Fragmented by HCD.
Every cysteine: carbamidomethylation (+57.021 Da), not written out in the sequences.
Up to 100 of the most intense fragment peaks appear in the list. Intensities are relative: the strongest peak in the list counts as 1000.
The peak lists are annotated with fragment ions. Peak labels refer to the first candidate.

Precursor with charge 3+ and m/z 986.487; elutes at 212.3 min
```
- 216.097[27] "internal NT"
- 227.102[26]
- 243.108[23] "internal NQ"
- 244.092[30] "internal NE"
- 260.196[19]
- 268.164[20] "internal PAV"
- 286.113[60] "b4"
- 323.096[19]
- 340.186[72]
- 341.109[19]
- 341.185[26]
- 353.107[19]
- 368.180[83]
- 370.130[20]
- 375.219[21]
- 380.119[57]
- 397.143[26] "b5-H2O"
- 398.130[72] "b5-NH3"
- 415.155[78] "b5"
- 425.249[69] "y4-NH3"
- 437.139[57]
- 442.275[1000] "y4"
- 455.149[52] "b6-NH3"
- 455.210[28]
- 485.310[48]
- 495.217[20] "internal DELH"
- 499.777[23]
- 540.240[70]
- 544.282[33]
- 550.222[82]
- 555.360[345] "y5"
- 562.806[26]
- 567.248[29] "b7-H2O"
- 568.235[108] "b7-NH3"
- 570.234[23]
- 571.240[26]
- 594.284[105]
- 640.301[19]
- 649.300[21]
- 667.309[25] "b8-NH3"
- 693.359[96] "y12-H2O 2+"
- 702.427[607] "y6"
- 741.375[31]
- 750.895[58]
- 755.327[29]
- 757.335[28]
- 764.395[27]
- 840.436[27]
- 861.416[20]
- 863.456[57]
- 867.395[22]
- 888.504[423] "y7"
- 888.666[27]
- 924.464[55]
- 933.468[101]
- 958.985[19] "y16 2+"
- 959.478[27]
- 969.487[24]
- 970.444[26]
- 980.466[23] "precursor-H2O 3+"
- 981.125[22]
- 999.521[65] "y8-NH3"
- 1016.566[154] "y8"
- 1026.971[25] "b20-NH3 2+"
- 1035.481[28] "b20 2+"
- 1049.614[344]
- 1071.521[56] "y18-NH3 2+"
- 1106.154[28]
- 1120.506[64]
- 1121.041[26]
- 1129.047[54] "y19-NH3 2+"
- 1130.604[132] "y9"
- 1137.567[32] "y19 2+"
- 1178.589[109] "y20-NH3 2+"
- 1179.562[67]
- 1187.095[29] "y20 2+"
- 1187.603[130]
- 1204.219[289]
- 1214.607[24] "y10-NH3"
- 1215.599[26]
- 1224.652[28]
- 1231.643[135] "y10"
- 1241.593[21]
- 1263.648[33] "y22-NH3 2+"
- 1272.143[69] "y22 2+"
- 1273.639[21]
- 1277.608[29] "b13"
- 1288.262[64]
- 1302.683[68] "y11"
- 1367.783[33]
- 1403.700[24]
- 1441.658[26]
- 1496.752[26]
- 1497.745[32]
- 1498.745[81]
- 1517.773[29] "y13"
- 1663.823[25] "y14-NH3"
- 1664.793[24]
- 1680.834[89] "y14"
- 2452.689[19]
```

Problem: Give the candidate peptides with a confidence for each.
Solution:
1. GGGNEGIVDELHVYNTATNQWFIPAVR 0.99

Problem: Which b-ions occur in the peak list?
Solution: b4, b5, b13 and b20.